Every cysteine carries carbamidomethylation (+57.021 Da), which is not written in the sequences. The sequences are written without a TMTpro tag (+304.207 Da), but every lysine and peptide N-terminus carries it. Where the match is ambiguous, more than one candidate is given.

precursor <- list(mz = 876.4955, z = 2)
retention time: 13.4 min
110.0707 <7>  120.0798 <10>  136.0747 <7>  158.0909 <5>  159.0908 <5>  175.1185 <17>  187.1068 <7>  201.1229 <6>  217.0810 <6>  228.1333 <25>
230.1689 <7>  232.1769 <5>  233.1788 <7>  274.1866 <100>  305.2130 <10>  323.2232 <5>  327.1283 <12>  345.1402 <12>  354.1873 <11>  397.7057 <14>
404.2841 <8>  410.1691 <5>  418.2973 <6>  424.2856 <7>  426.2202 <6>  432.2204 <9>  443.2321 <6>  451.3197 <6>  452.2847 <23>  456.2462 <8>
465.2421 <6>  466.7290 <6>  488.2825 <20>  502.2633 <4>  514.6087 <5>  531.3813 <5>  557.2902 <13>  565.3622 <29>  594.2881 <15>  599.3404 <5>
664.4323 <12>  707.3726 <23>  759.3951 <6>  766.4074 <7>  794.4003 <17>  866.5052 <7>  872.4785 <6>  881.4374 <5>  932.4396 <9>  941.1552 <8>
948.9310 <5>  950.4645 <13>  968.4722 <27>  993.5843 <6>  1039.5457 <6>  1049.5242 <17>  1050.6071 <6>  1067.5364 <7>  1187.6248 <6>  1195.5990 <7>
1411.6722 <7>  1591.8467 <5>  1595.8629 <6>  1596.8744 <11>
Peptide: FLVSELGVDVDVR
ID confidence: 99%
Next best: none found
Mods: only the fixed ones
Calculated mass: 1750.9790 Da
Precursor error: -1.5 ppm
Share of listed intensity explained: 37%
Bonds covered: 9 of 12
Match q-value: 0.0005
Protein: Ankyrin repeat domain-containing protein 16 (ANKRD16, Q6P6B7)
Position in protein: 257-269
Organism: Homo sapiens
Order not shown by the fragments: S4-E5, V8-D9, V10-D11
Peak assignments: y2 = 274.19, b2 = 565.36, b1 = 452.28, y4 = 488.28, y1 = 175.12, b3 = 664.43, immonium F = 120.08, cleaved tag = 305.21, a1 = 424.29, y11 = 1187.62, b6 = 993.58, y7 = 759.40, y8 = 872.48, b7 = 1050.61, y1-NH3 = 158.09

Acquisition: Species: Homo sapiens. Sample details: run type: fraction series; material: spinal cord tissue; extract: high-pH reversed-phase peptide fraction; fraction: 86. Protease for the digest: trypsin. Fragmentation by HCD; spectra measured on Orbitrap Astral.